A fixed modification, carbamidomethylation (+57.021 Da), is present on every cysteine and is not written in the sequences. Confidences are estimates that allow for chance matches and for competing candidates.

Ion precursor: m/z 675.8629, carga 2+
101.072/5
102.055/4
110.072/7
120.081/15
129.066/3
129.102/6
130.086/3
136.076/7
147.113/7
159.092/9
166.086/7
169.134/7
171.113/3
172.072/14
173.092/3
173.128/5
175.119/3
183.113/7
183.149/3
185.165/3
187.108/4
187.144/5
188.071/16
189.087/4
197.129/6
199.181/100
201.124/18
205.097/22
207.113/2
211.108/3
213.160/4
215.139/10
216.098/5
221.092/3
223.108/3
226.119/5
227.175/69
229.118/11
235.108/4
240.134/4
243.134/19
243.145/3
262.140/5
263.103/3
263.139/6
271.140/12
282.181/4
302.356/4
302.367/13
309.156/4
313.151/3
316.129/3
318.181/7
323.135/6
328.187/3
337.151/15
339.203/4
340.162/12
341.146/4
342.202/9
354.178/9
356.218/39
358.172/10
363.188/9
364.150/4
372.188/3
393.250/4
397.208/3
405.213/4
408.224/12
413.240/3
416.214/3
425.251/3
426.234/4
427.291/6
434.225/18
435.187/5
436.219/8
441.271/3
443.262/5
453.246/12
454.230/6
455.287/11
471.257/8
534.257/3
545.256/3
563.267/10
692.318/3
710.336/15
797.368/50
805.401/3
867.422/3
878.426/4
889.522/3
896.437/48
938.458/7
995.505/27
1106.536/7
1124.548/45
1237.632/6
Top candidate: LLEVVSFEATDK [0.99]
Calculated monoisotopic mass: 1349.7078 Da
Mass error: +2.5 ppm
Intensity explained: 62%
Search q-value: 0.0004
Organism: Legionella pneumophila
Order taken from the database: none
Ions assigned: [(147.11, "y_1 +K"), (262.14, "y_2 +D"), (363.19, "y_3 +T"), (434.23, "y_4 +A"), (563.27, "y_5 +E"), (710.34, "y_6 +F"), (797.37, "y_7 +S"), (896.44, "y_8 +V"), (995.51, "y_9 +V"), (1124.55, "y_10 +E"), (1237.63, "y_11 +L"), (227.18, "b_2 +LL"), (356.22, "b_3 +E"), (455.29, "b_4 +V"), (129.10, "y_1-H2O"), (130.09, "y_1-NH3"), (416.21, "y_4-H2O"), (545.26, "y_5-H2O"), (878.43, "y_8-H2O"), (1106.54, "y_10-H2O"), (199.18, "a_2"), (427.29, "a_4"), (173.09, "int. AT"), (187.11, "int. VS"), (201.12, "int. EV-CO"), (207.11, "int. SF-CO"), (211.11, "int. EV-H2O"), (215.14, "int. LE-CO"), (229.12, "int. EV"), (235.11, "int. SF"), (243.13, "int. LE"), (328.19, "int. EVV"), (342.20, "int. LEV"), (364.15, "int. SFE"), (435.19, "int. SFEA"), (441.27, "int. LEVV"), (102.06, "imm. E"), (120.08, "imm. F")]

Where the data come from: Sample organism: Legionella pneumophila. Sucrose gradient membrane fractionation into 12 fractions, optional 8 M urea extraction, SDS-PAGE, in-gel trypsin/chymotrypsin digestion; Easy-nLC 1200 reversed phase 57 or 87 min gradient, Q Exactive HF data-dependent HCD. Protease used: trypsin. The method of fragmentation was HCD.